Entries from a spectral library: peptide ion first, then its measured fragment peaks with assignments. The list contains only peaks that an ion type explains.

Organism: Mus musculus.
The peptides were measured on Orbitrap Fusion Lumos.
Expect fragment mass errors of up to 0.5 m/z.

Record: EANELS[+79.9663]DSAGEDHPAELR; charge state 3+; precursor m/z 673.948
    (173.08,197) a2
    (175.17,171) y1
    (183.08,193) b2-18
    (288.20,401) y2
    (293.23,171) y5^2
    (297.06,366) b3-18
    (488.21,185) y4
    (512.34,388) y9^2
    (547.85,231) y10^2
    (585.26,999) y5
    (586.20,403) y5 13C
    (591.38,309) y11^2
    (648.99,173) y12^2
    (683.54,477) y13-98^2
    (722.28,434) y6
    (723.33,174) y6 13C
    (739.92,341) y14-98^2
    (1023.41,197) y9
Probability correct: 95%